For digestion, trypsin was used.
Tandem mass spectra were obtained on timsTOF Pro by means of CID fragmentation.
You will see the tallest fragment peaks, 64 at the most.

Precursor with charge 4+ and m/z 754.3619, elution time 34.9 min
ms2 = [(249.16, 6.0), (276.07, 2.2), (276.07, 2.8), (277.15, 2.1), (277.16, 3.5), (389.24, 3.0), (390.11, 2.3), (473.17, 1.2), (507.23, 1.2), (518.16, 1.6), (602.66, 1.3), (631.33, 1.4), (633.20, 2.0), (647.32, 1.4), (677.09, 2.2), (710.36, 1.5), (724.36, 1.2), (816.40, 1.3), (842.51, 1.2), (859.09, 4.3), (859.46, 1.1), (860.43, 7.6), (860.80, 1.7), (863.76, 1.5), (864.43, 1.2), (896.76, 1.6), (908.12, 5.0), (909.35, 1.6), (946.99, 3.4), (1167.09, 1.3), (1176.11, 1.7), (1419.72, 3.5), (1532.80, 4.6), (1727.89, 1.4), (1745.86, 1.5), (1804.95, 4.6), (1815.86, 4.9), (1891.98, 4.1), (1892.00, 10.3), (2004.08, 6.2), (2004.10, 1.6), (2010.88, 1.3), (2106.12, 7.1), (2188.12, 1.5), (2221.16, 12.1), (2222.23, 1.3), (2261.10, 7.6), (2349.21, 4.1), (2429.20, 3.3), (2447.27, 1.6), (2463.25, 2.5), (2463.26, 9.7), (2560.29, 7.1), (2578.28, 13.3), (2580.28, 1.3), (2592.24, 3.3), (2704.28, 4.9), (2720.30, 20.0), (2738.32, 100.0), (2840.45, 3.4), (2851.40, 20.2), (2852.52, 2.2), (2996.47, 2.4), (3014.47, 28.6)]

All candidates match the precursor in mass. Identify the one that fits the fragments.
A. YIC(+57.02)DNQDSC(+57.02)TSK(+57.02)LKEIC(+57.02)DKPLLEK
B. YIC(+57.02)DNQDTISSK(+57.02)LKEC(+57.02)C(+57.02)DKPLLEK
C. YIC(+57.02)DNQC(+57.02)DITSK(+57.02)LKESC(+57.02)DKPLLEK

(B)
b and y ions matched to peaks: 11 for A, 17 for B and 9 for C.

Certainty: fairly confident
Ion assignments:
a2 249.16
internal-C(+57.02)D 276.07
b2 277.16
y3 389.24
internal-C(+57.02)DN 390.11
internal-DNQD 473.17
y15³⁺ 631.33
y11²⁺ 710.36
y7 842.51
y13²⁺ 859.46
b7 909.35
y11 1419.72
y12 1532.80
y14 1804.95
y15 1891.98
y17 2106.12
y18 2221.16
y19 2349.21
y20 2463.25
y21-H2O 2560.29
y21 2578.28
y22-H2O 2720.30
y22 2738.32
y23 2851.40
parent 3014.47